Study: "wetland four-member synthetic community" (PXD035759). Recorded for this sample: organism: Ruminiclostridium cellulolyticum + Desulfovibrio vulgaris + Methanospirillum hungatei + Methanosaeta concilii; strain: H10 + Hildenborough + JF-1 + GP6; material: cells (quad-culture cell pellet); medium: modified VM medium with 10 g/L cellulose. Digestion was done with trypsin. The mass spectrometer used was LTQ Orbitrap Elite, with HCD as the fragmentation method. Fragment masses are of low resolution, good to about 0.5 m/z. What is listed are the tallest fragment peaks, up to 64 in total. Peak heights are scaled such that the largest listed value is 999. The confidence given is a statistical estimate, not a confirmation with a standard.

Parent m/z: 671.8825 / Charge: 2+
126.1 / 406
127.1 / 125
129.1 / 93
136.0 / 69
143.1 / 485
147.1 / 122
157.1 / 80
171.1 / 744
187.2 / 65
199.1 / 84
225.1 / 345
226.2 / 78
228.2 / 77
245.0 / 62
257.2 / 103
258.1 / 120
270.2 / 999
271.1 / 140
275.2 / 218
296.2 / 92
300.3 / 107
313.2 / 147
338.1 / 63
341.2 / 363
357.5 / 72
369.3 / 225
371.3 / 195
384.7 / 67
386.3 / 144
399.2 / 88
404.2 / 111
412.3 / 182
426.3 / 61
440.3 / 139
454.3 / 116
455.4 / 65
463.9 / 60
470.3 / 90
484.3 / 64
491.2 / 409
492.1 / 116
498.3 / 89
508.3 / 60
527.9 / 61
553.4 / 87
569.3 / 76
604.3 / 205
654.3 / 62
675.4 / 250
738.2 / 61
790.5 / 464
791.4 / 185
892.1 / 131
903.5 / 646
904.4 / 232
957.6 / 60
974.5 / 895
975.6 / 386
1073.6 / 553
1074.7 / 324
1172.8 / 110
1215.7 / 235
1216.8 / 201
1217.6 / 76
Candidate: GLVVALN[Deamidated]AISEQK (prob. 99%)
Precursor mass error: +0.0 ppm
Share of listed intensity explained: 68%
Protein match: Large ribosomal subunit protein uL10 (rplJ, B8I5N0)
Protein's organism: Ruminiclostridium cellulolyticum
Precursor neutral mass: 1341.750 Da
Annotated peaks:
ion	m/z
b3	270.2
y9	974.5
b2	171.1
y8	903.5
y10	1073.6
a2	143.1
y7	790.5
y4	491.2
y9 isotope	975.6
y10 isotope	1074.7
y6	675.4
y8 isotope	904.4
b4	369.3
y2	275.2
y5	604.3
y7 isotope	791.4
a5	412.3
y3-18	386.3
b5	440.3
y1	147.1
y2-17	258.1
y4 isotope	492.1
y3	404.2
y11	1172.8
y2-18	257.2
y1-18	129.1
b6	553.4
y6^2+	338.1
y9-17	957.6